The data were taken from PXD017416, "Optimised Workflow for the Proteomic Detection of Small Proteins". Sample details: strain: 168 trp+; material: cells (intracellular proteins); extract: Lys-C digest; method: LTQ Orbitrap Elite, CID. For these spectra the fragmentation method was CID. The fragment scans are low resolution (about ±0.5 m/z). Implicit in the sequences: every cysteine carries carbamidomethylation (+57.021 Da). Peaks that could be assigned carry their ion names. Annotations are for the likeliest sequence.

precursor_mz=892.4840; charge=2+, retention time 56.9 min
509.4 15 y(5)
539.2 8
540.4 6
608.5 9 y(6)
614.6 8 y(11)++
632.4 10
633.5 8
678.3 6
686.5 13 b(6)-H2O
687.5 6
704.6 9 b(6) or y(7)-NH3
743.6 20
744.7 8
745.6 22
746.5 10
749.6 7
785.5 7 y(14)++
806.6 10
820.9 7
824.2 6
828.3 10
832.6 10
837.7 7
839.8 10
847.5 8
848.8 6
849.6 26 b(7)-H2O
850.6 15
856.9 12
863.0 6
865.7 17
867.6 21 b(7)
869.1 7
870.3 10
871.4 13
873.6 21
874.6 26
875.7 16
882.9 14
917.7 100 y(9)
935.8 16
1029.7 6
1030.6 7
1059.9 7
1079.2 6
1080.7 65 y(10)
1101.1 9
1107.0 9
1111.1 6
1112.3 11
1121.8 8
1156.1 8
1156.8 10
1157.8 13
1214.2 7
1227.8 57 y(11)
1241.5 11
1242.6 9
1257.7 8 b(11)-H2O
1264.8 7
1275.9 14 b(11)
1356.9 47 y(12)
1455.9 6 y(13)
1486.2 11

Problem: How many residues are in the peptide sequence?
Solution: Length: 16 residues.

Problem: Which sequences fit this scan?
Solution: {"TLNVEFYPVLVGSAFK": 0.99}

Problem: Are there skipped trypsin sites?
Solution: It has none.

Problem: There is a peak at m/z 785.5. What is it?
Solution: The peak at m/z 785.5 belongs to y(14)++, i.e. the last 14 residues (NVEFYPVLVGSAFK), charge 2+.

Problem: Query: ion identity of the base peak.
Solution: m/z 917.7 is labelled y(9), which refers to the last 9 residues (PVLVGSAFK), charge 1+.

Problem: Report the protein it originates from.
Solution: Elongation factor G (fusA, P80868), residues 248 to 263.